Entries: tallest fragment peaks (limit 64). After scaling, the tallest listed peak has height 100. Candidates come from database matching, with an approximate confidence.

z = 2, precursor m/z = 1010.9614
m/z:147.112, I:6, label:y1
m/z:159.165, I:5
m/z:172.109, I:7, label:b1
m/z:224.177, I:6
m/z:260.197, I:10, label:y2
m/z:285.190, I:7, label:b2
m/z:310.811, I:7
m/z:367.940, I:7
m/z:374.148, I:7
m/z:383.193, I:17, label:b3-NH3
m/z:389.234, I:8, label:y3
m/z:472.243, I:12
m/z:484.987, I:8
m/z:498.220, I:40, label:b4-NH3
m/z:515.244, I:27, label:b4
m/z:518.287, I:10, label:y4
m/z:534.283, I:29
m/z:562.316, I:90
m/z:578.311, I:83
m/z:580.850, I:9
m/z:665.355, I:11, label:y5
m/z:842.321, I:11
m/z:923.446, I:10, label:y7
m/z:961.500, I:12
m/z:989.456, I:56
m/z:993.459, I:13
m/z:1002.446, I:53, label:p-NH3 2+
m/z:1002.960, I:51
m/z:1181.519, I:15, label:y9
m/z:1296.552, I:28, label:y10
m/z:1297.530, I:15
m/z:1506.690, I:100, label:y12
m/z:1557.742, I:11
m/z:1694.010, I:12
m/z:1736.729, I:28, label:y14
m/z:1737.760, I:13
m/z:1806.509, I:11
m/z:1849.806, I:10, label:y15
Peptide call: [Carbamyl]-KIDDPIDEEEEFEELK (almost certain, 99%)
Mods: carbamylation on the N-terminus
Bonds covered: 11 of 15
Protein's organism: Homo sapiens
Observed mass: 2019.908 Da
Residues whose order the peaks leave open: P5-I6

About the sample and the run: The sample was taken from Homo sapiens. Sample details: strain: U2OS; treatment: untreated; time: 0 h; extract: His10-SUMO-2 conjugate purification (denaturing). Digested with trypsin. Fragmented using HCD.